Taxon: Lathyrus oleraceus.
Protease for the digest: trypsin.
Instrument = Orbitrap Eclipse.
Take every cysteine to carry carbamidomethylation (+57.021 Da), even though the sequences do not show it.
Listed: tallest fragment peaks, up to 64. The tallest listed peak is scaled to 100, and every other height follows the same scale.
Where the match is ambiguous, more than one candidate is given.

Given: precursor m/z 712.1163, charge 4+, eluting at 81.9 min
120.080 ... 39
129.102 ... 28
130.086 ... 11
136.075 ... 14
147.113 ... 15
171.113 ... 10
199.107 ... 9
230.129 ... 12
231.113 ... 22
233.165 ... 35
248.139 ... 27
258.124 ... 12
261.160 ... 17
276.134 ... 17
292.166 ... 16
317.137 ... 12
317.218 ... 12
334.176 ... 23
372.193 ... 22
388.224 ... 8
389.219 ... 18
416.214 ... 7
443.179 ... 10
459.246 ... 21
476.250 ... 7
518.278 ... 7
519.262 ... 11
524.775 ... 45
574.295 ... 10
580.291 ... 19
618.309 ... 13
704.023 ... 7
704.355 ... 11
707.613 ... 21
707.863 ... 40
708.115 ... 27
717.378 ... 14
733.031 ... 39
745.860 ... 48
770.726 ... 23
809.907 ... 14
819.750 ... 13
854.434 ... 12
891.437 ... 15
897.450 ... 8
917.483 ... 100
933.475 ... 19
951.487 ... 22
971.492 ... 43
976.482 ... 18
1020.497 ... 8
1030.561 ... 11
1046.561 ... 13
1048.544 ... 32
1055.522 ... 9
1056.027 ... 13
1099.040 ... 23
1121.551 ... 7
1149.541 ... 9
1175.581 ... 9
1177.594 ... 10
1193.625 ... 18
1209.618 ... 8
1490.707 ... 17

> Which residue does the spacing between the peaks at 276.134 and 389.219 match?
The peaks are 113.085 apart, matching leucine or isoleucine (L/I) with residue mass 113.084.

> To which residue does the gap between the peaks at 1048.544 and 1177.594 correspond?
The spacing comes out at 129.050. That corresponds to glutamate (E), residue mass 129.043.

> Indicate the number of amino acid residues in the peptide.
26 amino acid residues.

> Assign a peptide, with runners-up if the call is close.
QFLFISSAGIYKPTDEPPHVEGDAVK, 99%

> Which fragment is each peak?
- F immonium, 120.08
- y1-H2O, 129.10
- y1-NH3, 130.09
- Y immonium, 136.08
- y1, 147.11
- int GI, 171.11
- int PT, 199.11
- int FL-CO, 233.17
- a2, 248.14
- b2-H2O, 258.12
- int FL, 261.16
- b2, 276.13
- int YK, 292.17
- y3, 317.22
- int GIY, 334.18
- b3-NH3, 372.19
- b3, 389.22
- int PTDE, 443.18
- y9²⁺, 476.25
- b4-H2O, 518.28
- b4-NH3, 519.26
- y10²⁺, 524.78
- y11-H2O²⁺, 580.29
- y6, 618.31
- y20³⁺, 704.02
- y20³⁺ 13C, 704.36
- parent-H2O⁴⁺, 707.61
- parent-NH3⁴⁺, 707.86
- parent-NH3⁴⁺ 13C, 708.12
- y7, 717.38
- y21³⁺, 733.03
- y14²⁺, 745.86
- y22³⁺, 770.73
- y15²⁺, 809.91
- y23³⁺, 819.75
- y8, 854.43
- y16²⁺, 891.44
- b9-H2O, 933.48
- b9, 951.49
- y18²⁺, 976.48
- b10-H2O, 1046.56
- y10, 1048.54
- y20²⁺, 1055.52
- b19-H2O²⁺, 1056.03
- y21²⁺, 1099.04
- y11, 1177.59
- b11-H2O, 1209.62
- y14, 1490.71

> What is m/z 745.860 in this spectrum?
m/z: 745.860 | Ion: y14²⁺ | Description: the last 14 residues (PTDEPPHVEGDAVK), charge 2+

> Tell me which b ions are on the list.
b2, b3 and b9.

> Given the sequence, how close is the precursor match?
A theoretical m/z of 712.1156 puts the error at +0.9 ppm.

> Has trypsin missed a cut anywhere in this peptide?
None were missed.